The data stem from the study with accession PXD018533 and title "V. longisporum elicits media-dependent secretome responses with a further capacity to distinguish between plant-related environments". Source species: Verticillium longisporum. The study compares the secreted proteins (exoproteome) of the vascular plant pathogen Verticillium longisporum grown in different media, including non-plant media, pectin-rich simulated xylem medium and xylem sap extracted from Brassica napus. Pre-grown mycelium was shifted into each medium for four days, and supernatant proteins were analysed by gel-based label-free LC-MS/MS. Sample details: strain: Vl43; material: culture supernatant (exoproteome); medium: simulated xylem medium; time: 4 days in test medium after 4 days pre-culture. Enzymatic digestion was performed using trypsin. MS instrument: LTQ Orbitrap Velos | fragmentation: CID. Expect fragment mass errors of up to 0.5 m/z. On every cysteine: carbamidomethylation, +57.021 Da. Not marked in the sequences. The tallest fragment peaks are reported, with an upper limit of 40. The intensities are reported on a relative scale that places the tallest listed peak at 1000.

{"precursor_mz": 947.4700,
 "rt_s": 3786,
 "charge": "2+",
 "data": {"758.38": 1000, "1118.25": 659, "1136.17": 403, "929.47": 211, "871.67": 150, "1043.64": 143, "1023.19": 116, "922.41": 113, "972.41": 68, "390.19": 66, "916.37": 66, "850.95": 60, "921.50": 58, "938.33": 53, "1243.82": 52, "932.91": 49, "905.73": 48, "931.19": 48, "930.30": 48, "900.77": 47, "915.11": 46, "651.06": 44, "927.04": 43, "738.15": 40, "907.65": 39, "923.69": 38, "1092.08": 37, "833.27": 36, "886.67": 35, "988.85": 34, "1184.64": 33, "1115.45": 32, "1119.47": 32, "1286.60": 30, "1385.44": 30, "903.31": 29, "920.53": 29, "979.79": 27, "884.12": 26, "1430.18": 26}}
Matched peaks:
651.06 → b5
738.15 → b6
758.38 → y8
833.27 → b7-H2O
871.67 → y9
922.41 → b8
938.33 → precursor-H2O++
972.41 → y10
1023.19 → b9
1043.64 → y11
1118.25 → b10-H2O
1136.17 → b10
1243.82 → y13
1286.60 → b12-H2O
Best match: [Formyl]-TYDGWSLATIPASIASGR
How sure: weak